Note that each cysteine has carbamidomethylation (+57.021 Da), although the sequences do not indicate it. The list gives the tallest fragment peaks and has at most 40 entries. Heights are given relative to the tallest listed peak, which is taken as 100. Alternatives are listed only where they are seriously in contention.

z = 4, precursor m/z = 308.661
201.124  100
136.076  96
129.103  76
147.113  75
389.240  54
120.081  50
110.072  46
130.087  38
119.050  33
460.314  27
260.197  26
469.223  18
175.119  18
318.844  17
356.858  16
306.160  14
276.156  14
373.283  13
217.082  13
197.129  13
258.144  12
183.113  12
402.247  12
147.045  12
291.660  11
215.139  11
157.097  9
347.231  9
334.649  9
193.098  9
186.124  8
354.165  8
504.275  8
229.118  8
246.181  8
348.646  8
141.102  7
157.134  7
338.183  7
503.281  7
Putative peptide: YGGHGYSHILK - 99%
Molecular formula: C57H82N16O15
Cleavages seen: 5 of 10
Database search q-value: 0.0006
Protein match: N-acetyltaurine hydrolase (PTER, A0A8V0XHV6)
Protein positions: 308-318
Taxon: Gallus gallus
Fragment annotation: 147.113 = y1+ | 260.197 = y2+ | 373.283 = y3+ | 318.844 = y8+++ | 356.858 = y10+++ | 129.103 = y1-H2O+ | 130.087 = y1-NH3+ | 193.098 = a2+ | 338.183 = int SHI | 110.072 = imm H | 136.076 = imm Y

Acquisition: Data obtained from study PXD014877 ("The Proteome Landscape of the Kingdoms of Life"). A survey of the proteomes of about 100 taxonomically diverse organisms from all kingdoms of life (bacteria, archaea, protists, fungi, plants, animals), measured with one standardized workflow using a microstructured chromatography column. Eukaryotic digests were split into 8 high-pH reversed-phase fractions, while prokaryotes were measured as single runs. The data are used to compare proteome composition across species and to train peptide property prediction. Sample details: organism: Gallus gallus; fraction: high-pH fraction 7. Proteins were digested with trypsin. The spectra come from Q Exactive, and fragmentation was by HCD.